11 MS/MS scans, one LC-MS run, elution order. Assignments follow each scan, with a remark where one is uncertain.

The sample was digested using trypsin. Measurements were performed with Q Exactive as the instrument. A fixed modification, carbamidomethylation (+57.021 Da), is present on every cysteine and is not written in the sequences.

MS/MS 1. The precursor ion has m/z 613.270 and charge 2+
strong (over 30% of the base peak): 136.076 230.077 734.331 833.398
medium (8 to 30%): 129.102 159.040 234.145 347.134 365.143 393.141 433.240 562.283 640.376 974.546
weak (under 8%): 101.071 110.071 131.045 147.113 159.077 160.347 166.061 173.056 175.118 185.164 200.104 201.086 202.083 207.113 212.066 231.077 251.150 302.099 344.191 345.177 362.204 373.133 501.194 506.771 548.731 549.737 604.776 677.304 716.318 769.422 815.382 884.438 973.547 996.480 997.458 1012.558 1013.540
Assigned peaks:
ion	m/z
y(1) +K	147.113
y(2) +S	234.145
y(3) +Q	362.204
y(4) +A	433.240
y(5) +E	562.283
y(6) +D	677.304
y(7) +G	734.331
y(8) +V	833.398
b(1) +(carb)-D	159.040
b(2) +A	230.077
b(3) +Y	393.141
y(1)-H2O	129.102
y(3)-H2O	344.191
y(3)-NH3	345.177
y(7)-H2O	716.318
y(8)-H2O	815.382
b(2)-H2O	212.066
a(1)	131.045
a(2)	202.083
a(3)	365.143
int GD	173.056
int AQ	200.104
int EA	201.086
int GDE	302.099
int GDEA	373.133
Q immonium	101.071
Y immonium	136.076
Sequence: (carb)-DAYVGDEAQSK, 85%; something else, 15%

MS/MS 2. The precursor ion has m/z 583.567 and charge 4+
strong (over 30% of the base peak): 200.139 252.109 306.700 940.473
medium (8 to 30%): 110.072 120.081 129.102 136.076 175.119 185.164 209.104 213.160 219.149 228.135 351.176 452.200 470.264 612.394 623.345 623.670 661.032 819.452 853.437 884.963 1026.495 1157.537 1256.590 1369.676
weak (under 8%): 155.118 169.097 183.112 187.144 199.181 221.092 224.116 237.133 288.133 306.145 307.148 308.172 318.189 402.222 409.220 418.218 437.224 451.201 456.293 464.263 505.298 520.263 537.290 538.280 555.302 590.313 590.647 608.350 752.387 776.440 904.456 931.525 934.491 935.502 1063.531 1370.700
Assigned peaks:
ion	m/z
y(1) +R	175.119
y(5)	612.394
y(5)^2	306.700
y(12)^3	470.264
y(15)^2 +GAT	819.452
y(16)^2 +M	884.963
y(16)^3	590.313
y(17)^2 +V	934.491
y(17)^3	623.345
y(18)^3 +I	661.032
b(2) +(carb)-AH	252.109
b(3) +V	351.176
b(4) +I	464.263
a(2)	224.116
int PA	169.097
int VI-CO	185.164
int VI	213.160
int HV	237.133
H immonium	110.072
y(16)^3+i	590.647
Sequence: (carb)-AHVIVMGATNRPNSIDPALRR, 35%; something else, 65%

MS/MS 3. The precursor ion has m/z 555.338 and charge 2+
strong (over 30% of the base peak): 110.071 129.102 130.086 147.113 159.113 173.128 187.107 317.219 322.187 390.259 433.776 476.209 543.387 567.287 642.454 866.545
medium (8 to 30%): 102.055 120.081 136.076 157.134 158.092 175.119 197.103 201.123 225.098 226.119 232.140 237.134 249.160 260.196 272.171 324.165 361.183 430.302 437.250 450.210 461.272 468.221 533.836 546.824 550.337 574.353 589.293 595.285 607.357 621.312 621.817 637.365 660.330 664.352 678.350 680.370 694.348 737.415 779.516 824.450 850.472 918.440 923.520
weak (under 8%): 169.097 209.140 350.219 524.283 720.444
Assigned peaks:
ion	m/z
y(1) +K	147.113
y(2) +L	260.196
y(3) +G	317.219
y(4) +I	430.302
y(5) +I	543.387
y(6) +V	642.454
y(7) +H	779.516
y(7)^2	390.259
y(8) +S	866.545
y(8)^2	433.776
b(4)	468.221
b(5) +V	567.287
b(6) +I	680.370
b(8) +IG	850.472
y(1)-H2O	129.102
y(1)-NH3	130.086
b(2)-H2O	226.119
b(4)-H2O	450.210
prec-NH3^2	546.824
int IS-CO	173.128
int SH-CO	197.103
int IS	201.123
int HV-CO	209.140
int SH	225.098
int HV	237.134
int SHV	324.165
int HVI	350.219
int ISHV	437.250
H immonium	110.071
Sequence: (carb)-SISHVIIGLK, 90%

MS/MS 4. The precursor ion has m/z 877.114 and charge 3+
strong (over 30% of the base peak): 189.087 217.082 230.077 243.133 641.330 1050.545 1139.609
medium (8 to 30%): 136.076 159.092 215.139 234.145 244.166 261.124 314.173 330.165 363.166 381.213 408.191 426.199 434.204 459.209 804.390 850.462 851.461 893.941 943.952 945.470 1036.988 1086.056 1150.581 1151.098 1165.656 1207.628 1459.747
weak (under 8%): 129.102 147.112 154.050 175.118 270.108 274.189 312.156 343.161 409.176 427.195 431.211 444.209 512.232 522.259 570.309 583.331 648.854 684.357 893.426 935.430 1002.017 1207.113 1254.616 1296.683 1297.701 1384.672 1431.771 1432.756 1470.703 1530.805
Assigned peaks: no assignments
Sequence: unknown

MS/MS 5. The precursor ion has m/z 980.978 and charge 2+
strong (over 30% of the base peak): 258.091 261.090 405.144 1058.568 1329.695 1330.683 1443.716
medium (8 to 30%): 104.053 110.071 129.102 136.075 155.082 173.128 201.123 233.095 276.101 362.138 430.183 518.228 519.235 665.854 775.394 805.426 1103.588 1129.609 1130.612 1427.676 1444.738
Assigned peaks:
ion	m/z
y(6)	805.426
y(9) +NAI	1103.588
y(11) +PE	1329.695
y(12) +N	1443.716
b(2) +(carb)-TM	276.101
b(3) +E	405.144
b(4) +I	518.228
y(1)-H2O	129.102
b(2)-H2O	258.091
int ME-CO	233.095
int ME	261.090
M immonium	104.053
Sequence: (carb)-TMEINPENAIMEELRK, 40%; something else, 60%

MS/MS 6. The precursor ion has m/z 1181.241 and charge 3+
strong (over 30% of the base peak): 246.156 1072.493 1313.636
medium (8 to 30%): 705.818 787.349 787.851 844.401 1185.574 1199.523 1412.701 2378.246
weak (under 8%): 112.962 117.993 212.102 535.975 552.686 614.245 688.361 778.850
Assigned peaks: no assignments
Sequence: not identified

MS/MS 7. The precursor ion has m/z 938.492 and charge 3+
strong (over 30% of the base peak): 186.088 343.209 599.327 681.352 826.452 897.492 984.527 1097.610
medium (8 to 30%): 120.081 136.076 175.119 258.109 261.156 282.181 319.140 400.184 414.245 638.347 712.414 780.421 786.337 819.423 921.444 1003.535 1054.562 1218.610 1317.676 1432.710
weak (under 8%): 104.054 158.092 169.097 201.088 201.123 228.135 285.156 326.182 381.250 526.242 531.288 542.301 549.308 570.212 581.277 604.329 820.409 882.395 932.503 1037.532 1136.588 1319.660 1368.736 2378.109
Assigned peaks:
ion	m/z
y(1) +R	175.119
y(3) +PA	343.209
y(4) +A	414.245
y(5) +Q	542.301
y(6) +G	599.327
y(7) +L	712.414
y(8) +N	826.452
y(9) +A	897.492
y(10) +S	984.527
y(11) +L	1097.610
y(11)^2	549.308
b(2) +AN	186.088
b(3) +V	285.156
y(3)-NH3	326.182
a(2)	158.092
int PA	169.097
int LS	201.123
int VQ	228.135
int QE	258.109
int PAL	282.181
int PALV	381.250
int PALVQE	638.347
M immonium	104.054
F immonium	120.081
Sequence: ANVEPALVQEVFM(ox)GNVLSANLGQAPAR as its M+2 isotope, 80%; something else, 20%

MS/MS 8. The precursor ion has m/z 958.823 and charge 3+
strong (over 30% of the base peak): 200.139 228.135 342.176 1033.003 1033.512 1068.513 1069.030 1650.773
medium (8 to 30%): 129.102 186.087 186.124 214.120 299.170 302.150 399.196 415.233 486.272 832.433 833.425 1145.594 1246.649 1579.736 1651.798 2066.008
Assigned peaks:
ion	m/z
y(7)	832.433
y(10) +AEL	1145.594
y(11) +T	1246.649
y(14) +SDM	1579.736
y(15) +A	1650.773
y(19)^2	1033.003
y(20)^2 +A	1068.513
b(2) +NI	228.135
b(3) +N	342.176
y(1)-H2O	129.102
a(2)	200.139
int NA	186.087
int NAI	299.170
int NVNA	399.196
int PGFI	415.233
y(19)^2+i	1033.512
Sequence: NINVNAIAPGFIASDMTAELGED(me)LEKK, 15%; NINVNAIAPGFIASDMTAELGE(me)DLEKK, 10%; NINVNAIAPGFIASDMTAELGEDLE(me)KK, 10%; something else, 65%
Same sequence; the site is what is uncertain.

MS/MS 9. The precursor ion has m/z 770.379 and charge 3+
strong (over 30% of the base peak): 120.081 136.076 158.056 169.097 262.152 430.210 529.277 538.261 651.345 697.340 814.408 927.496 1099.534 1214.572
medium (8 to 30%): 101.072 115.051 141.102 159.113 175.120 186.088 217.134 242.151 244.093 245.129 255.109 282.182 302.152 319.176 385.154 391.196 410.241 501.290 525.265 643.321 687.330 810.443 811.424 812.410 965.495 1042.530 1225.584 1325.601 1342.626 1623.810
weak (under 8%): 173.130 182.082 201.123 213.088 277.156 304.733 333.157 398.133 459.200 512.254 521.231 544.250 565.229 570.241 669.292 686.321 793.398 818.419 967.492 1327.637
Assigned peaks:
ion	m/z
y(1) +R	175.120
y(2) +S	262.152
y(3) +E	391.196
y(4) +F	538.261
y(5) +L	651.345
y(14)	1623.810
y(14)^2	812.410
b(1) +(carb)-N	158.056
b(2) +P	255.109
b(4) +FG	459.200
b(6) +QV	686.321
y(2)-NH3	245.129
y(4)-NH3	521.231
b(3)-NH3	385.154
b(5)-NH3	570.241
b(6)-NH3	669.292
int PFG	302.152
int FGQ	333.157
int PFGQ	430.210
int PFGQV	529.277
Q immonium	101.072
F immonium	120.081
Sequence: (carb)-NPFGQVPAFEDGDLKLFESR, 35%; something else, 65%

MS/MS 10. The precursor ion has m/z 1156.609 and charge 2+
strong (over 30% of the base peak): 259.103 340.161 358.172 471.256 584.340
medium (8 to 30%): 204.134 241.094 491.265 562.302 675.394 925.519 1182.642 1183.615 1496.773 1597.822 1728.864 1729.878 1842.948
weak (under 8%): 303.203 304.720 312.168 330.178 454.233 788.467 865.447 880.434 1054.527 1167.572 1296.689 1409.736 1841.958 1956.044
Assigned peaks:
ion	m/z
y(2) +GK	204.134
y(3) +V	303.203
y(5) +GM	491.265
y(6) +A	562.302
y(7) +L	675.394
y(8) +L	788.467
y(9) +H	925.519
y(12) +GAE	1182.642
y(14) +NL	1409.736
y(15) +S	1496.773
y(16) +T	1597.822
y(17) +M	1728.864
y(18) +I	1841.958
b(2) +(carb)-NT	259.103
b(3) +V	358.172
b(4) +I	471.256
b(5) +I	584.340
b(2)-H2O	241.094
b(3)-H2O	340.161
b(4)-NH3	454.233
a(3)	330.178
y(17)+i	1729.878
Sequence: (carb)-NTVIIMTSNLGAEHLLAGMVGK, 90%

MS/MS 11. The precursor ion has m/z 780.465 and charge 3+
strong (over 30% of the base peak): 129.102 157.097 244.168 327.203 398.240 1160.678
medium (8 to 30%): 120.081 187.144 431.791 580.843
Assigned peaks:
ion	m/z
y(2) +PK	244.168
y(10)	1160.678
y(10)^2	580.843
b(1) +(carb)-L	157.097
b(3) +LG	327.203
b(4) +A	398.240
a(1)	129.102
Sequence: (carb)-LLGAVTIAAGGVLPNIHQTLLPK, 40%; something else, 60%